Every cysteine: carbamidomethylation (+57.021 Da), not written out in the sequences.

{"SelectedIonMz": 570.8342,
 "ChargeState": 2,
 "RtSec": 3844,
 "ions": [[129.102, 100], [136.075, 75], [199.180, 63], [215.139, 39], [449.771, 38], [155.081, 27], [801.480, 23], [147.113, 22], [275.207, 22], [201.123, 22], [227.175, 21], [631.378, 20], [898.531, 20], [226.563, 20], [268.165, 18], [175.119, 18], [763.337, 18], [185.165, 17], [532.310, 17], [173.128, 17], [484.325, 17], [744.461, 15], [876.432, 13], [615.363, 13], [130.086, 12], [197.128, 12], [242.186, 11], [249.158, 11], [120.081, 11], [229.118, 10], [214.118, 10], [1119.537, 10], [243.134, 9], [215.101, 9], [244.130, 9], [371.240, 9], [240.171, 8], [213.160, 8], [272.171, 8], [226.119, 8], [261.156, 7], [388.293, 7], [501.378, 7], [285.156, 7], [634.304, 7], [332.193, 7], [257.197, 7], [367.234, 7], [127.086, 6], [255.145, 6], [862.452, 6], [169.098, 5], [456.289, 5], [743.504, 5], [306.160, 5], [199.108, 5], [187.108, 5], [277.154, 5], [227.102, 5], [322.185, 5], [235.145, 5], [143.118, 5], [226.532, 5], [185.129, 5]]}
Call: ELPGIVSIANK
Conf.: confident, 99%
Precursor mass error: -1.0 ppm; Intensity explained: 38%; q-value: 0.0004; Protein match: Phosphoglycerate kinase (pgk, H9UA74); Location: 387-397; Species: Fervidobacterium pennivorans; Measured neutral mass: 1139.654 Da
Assignments: 129.102 -> y1-H2O, 130.086 -> y1-NH3, 147.113 -> y1, 215.139 -> a2, 243.134 -> b2, 244.130 -> y2-NH3, 261.156 -> y2, 268.165 -> int(LPG), 332.193 -> y3, 367.234 -> int(PGIV), 449.771 -> y9++, 532.310 -> y5, 631.378 -> y6, 744.461 -> y7, 801.480 -> y8, 898.531 -> y9

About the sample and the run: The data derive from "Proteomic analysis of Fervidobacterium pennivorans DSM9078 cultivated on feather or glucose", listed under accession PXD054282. Origin (species): Fervidobacterium pennivorans DSM 9078. Sample details: strain: DSM 9078; genome: CP003260. The proteins underwent trypsin digestion. The peptides were measured on Orbitrap Exploris 480.